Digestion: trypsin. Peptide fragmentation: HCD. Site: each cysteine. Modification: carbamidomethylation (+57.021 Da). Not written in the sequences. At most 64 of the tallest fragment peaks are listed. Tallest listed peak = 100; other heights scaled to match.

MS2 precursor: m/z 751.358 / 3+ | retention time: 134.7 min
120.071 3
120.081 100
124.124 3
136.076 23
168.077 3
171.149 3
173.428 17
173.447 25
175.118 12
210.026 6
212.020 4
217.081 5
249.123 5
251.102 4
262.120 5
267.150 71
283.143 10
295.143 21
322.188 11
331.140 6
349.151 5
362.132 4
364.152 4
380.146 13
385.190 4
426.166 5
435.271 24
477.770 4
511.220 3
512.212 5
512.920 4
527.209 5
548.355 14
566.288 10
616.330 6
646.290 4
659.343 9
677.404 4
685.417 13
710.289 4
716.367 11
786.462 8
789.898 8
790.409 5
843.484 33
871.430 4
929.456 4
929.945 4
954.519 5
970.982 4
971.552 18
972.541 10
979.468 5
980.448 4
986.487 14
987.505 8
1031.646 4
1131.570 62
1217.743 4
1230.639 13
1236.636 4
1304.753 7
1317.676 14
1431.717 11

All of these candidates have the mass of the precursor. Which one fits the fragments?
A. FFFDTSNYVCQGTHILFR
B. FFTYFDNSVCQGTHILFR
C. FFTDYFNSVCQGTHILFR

Choice C, FFTDYFNSVCQGTHILFR. For the b and y ions, the match counts are 13 for A, 17 for B and 20 for C.

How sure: firm, 99%
Peak identities: [(120.081, "immonium F"), (136.076, "immonium Y"), (175.118, "y1"), (217.081, "internal TD"), (249.123, "internal FT"), (262.120, "internal FN"), (267.150, "a2"), (295.143, "b2"), (322.188, "y2"), (331.140, "internal FNS-H2O"), (349.151, "internal FNS"), (362.132, "internal TDY-H2O"), (364.152, "internal FTD"), (380.146, "internal TDY"), (426.166, "internal DYF"), (435.271, "y3"), (477.770, "y8-NH3++"), (511.220, "b4"), (512.212, "internal YFNS"), (548.355, "y4"), (566.288, "y9++"), (659.343, "y11++"), (685.417, "y5"), (716.367, "y12++"), (786.462, "y6"), (789.898, "y13++"), (843.484, "y7"), (871.430, "y14++"), (954.519, "y8-NH3"), (971.552, "y8"), (979.468, "y16++"), (1131.570, "y9"), (1230.639, "y10"), (1317.676, "y11"), (1431.717, "y12")]